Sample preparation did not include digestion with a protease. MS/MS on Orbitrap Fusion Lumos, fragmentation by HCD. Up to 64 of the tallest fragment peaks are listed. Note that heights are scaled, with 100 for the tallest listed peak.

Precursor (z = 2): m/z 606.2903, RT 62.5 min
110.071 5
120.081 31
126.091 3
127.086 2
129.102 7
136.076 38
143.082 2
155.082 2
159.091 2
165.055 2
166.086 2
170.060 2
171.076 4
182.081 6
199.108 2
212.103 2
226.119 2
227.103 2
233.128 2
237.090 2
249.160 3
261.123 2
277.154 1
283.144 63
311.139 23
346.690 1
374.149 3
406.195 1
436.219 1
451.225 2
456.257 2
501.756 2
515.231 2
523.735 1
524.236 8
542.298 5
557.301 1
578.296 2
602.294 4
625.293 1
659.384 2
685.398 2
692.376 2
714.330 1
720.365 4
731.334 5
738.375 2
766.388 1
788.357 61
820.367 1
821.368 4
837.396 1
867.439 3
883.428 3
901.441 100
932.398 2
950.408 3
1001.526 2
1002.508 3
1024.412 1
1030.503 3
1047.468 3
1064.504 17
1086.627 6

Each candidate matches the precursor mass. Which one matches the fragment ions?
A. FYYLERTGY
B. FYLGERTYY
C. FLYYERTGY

FYLGERTYY, labeled B. The number of matched b and y ions is 8 for A, 11 for B and 5 for C.

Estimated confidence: 0.99
Annotation:
ion	m/z
y1	182.081
y4	602.294
y5	731.334
y6	788.357
y7	901.441
y7++	451.225
y8	1064.504
b2	311.139
b6	766.388
b7	867.439
b8	1030.503
y7-H2O	883.428
a2	283.144
a8	1002.508
int YL-CO	249.160
int YL	277.154
int LGER	456.257
Imm-F	120.081
Imm-Y	136.076